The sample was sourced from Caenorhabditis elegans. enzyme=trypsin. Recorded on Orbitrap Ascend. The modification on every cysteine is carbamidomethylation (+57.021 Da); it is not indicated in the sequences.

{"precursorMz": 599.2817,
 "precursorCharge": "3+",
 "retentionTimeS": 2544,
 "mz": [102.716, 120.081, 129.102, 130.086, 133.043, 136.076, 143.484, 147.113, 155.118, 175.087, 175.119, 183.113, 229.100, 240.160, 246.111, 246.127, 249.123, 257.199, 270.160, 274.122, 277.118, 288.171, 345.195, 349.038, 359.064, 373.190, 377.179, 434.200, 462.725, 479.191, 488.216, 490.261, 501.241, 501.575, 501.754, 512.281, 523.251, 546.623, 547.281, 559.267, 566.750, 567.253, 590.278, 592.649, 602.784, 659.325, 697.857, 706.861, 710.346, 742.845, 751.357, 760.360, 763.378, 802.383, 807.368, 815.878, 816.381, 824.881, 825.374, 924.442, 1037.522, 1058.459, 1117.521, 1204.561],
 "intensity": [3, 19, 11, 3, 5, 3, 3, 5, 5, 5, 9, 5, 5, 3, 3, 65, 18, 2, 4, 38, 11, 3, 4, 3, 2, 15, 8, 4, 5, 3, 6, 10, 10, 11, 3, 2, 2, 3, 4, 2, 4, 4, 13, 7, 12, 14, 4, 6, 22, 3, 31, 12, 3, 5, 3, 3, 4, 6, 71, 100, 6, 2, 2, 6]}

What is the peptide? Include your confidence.
FEW[Oxidation]LSDEEAHFNKK
Conf.: fairly confident

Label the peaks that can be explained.
b13(2+) (825.37); y12-H2O(2+) (751.36); imm(F) (120.08); a2 (249.12); y11(2+) (659.33); y12(2+) (760.36); y10(2+) (602.78); b2 (277.12); y1-H2O (129.10); y13(2+) (824.88); y10 (1204.56); y1 (147.11); y13-H2O(2+) 13C (816.38); y8(2+) (501.75); y1-NH3 (130.09); y13-H2O(2+) (815.88); b3 (479.19); y9 (1117.52); y9(2+) (559.27); y2-H2O (257.20)

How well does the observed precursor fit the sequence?
Expected m/z 599.2810; deviation +1.1 ppm.

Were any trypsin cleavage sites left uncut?
Yes, 1: after K13.

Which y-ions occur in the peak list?
y1, y8, y9, y10, y11, y12 and y13.

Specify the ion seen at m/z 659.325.
Ion y11(2+) is the peak at m/z 659.325: the last 11 residues (LSDEEAHFNKK), charge 2+.